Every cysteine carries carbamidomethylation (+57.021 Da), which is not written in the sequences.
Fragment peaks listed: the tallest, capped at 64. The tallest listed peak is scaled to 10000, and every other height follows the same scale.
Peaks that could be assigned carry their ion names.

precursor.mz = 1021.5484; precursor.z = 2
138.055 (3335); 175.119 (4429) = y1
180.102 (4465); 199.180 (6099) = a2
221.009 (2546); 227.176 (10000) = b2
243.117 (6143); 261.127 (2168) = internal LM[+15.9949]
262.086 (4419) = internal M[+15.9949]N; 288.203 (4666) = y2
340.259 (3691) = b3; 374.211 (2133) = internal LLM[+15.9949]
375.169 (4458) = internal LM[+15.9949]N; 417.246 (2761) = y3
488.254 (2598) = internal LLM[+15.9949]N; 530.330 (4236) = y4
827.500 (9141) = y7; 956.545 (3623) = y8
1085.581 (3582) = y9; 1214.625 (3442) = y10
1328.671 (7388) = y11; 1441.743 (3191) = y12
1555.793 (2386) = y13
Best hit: ILLM[+15.9949]NLNEEEPTVLELR
Assignment confidence: near certain
Mods: oxidation on M4 | Calculated monoisotopic mass: 2041.0765 Da | Matched intensity: 84% | From protein: Paraoxonase (PON1, F7DTV1) | Residues: 118-134 | Species: Equus caballus | Residues whose order the peaks leave open: P11-V13

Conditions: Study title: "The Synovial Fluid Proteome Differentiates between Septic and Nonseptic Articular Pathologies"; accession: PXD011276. The sample material stems from Equus caballus. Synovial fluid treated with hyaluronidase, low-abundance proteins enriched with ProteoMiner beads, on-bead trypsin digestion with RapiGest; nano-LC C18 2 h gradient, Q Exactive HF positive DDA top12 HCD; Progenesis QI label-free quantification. The sample: material: synovial fluid; health: osteoarthritis; extract: ProteoMiner low-abundance protein enrichment, on-bead tryptic digest. Cleavage enzyme: trypsin.